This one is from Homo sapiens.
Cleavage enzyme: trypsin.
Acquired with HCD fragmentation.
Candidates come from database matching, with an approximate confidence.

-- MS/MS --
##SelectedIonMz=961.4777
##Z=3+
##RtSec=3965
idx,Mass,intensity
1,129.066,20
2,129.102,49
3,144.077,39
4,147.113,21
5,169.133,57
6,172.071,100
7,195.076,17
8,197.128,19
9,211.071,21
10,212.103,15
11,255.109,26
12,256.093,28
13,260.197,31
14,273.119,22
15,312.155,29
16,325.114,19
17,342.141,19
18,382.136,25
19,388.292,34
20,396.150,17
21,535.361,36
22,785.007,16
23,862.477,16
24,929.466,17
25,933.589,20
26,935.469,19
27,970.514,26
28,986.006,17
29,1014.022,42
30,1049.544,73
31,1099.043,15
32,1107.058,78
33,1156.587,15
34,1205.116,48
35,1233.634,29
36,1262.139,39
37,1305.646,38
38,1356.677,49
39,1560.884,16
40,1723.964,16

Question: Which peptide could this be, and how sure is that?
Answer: [Carbamyl]-QTSGGPVDASSEYQQELERELFKLK - almost certain, 99%

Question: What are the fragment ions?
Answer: y1-H2O 129.102, a1 144.077, y1 147.113, PV-CO internal 169.133, b1 172.071, PV internal 197.128, GGP internal 212.103, b2-H2O 255.109, b2-NH3 256.093, y2 260.197, b2 273.119, PVD internal 312.155, b3-H2O 342.141, y3 388.292, y4 535.361, y13^2 862.477, y7 933.589, y15^2 970.514, y16^2 1014.022, y17^2 1049.544, y18^2 1107.058, y19^2 1156.587, y20^2 1205.116, y21^2 1233.634, y22^2 1262.139, y23^2 1305.646, y12 1560.884

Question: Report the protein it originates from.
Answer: ATP synthase peripheral stalk subunit F6, mitochondrial (ATP5PF, P18859), residues 55 to 79.

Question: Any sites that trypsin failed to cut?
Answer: n = 2; after R19 and K23.

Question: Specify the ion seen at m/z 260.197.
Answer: m/z 260.197, ion y2, the last 2 residues (LK), charge 1+.

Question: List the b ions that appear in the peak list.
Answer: b1 and b2.